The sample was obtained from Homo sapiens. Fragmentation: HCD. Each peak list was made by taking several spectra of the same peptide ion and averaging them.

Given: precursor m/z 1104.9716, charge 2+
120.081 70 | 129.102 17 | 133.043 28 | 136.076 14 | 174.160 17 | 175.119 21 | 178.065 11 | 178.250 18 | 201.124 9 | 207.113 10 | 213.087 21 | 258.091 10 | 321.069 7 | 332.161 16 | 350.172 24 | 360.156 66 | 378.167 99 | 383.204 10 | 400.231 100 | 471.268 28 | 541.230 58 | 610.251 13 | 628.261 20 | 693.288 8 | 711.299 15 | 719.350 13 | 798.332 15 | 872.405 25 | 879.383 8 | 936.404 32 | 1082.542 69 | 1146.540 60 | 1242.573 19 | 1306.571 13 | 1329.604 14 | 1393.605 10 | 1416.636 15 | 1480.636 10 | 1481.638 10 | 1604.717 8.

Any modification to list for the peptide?
Yes. On the peptide: acetylation on the N-terminus, carbamidomethylation on C9, carbamidomethylation on C13 and oxidation on M15.

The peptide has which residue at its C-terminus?
R, arginine.

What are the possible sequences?
(ac)-TSFYSTSSC(cam)PLGC(cam)TM(ox)APGAR
ID confidence: confident

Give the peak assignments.
y4 400.231; b3 378.167; imm. F 120.081; y11-CH4SO 1082.542; b3-H2O 360.156; y11 1146.540; b4 541.230; y9 936.404; y5 471.268; imm. C(cam) 133.043; y9-CH4SO 872.405; a3 350.172; y1 175.119; b2-H2O 213.087; b5 628.261; y12-CH4SO 1242.573; y14-CH4SO 1416.636; b6-H2O 711.299; b7-H2O 798.332; y13-CH4SO 1329.604; imm. Y 136.076; y12 1306.571; y7 719.350; b5-H2O 610.251; y14 13C 1481.638; int C(cam)P 258.091; y13 1393.605; y14 1480.636; y4-NH3 383.204; y16-CH4SO 1604.717; y8 879.383

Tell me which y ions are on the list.
y1, y4, y5, y7, y8, y9, y11, y12, y13 and y14.

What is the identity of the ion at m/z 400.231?
m/z 400.231 represents y4, namely the last 4 residues (PGAR), charge 1+.